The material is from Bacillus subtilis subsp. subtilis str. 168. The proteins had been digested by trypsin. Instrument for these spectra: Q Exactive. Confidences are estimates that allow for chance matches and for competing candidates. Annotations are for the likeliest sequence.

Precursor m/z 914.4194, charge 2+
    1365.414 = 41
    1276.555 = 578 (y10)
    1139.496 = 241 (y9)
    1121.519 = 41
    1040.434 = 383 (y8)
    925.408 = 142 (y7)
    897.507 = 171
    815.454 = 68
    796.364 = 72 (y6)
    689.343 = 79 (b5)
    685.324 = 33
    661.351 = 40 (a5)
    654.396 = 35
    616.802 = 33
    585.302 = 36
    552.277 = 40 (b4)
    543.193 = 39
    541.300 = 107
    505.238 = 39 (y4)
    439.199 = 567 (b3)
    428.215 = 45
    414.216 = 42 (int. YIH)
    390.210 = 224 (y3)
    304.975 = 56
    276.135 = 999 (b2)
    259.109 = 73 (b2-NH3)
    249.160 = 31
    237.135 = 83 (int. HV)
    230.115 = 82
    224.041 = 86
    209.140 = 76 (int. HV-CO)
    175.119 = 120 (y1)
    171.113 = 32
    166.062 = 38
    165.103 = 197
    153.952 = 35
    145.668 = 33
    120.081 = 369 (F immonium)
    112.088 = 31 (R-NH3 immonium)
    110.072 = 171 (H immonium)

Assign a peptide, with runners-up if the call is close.
FQYIHVDEYQDTNR, 99%

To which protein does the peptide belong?
ATP-dependent DNA helicase PcrA (pcrA, O34580), residues 217 to 230.

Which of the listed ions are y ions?
y1, y3, y4, y6, y7, y8, y9 and y10.

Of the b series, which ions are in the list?
b2, b3, b4 and b5.